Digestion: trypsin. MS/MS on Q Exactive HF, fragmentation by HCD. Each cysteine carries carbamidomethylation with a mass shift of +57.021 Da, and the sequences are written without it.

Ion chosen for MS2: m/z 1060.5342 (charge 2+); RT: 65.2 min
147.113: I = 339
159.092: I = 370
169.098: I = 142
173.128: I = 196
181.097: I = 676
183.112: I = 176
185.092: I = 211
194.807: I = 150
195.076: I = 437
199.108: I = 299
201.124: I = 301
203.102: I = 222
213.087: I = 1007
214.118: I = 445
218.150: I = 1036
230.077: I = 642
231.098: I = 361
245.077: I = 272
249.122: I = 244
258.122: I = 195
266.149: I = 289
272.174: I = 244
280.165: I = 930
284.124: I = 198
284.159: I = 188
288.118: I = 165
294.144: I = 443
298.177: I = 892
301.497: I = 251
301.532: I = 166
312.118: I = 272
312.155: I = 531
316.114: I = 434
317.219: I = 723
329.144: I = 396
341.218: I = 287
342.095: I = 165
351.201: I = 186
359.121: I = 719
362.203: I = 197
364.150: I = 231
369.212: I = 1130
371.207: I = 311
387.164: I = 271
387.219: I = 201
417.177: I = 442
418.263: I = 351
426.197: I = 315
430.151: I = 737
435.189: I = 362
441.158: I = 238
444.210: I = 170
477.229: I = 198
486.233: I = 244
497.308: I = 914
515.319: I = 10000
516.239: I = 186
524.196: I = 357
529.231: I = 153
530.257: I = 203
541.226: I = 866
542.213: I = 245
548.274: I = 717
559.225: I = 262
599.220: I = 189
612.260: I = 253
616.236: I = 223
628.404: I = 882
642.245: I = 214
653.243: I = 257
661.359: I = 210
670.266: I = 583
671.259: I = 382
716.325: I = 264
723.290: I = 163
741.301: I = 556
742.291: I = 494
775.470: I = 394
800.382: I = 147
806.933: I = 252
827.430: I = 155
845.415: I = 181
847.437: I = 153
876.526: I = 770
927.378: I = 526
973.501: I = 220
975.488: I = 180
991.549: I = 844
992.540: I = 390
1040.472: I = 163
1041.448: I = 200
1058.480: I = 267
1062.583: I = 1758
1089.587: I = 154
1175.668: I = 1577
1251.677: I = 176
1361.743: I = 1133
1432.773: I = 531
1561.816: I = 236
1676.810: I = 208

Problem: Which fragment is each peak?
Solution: 147.113 is y_1 +K, 218.150 is y_2 +A, 317.219 is y_3 +V, 418.263 is y_4 +T, 515.319 is y_5 +P, 628.404 is y_6 +I, 775.470 is y_7 +F, 876.526 is y_8 +T, 991.549 is y_9 +D, 1062.583 is y_10 +A, 1175.668 is y_11 +L, 1361.743 is y_12 +W, 1432.773 is y_13 +A, 1561.816 is y_14 +E, 231.098 is b_2 +ET, 444.210 is b_4 +VN, 1058.480 is b_9, 201.124 is y_2-NH3, 497.308 is y_5-H2O, 213.087 is b_2-H2O, 312.155 is b_3-H2O, 426.197 is b_4-H2O, 541.226 is b_5-H2O, 542.213 is b_5-NH3, 670.266 is b_6-H2O, 671.259 is b_6-NH3, 741.301 is b_7-H2O, 742.291 is b_7-NH3, 927.378 is b_8-H2O, 1040.472 is b_9-H2O, 1041.448 is b_9-NH3, 203.102 is a_2, 181.097 is internal PT-H2O, 199.108 is internal PT, 214.118 is internal VN, 230.077 is internal ND, 245.077 is internal DE, 249.122 is internal TF, 258.122 is internal AW, 280.165 is internal PTV-H2O, 288.118 is internal ADT, 298.177 is internal PTV, 316.114 is internal DEA, 329.144 is internal VND, 359.121 is internal NDE, 364.150 is internal DTF, 369.212 is internal PTVA, 371.207 is internal AWL, 387.164 is internal EAW, 435.189 is internal ADTF, 486.233 is internal WLAD, 159.092 is imm(W)

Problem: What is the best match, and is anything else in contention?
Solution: ETVNDEAWLADTFIPTVAK (near certain, 99%)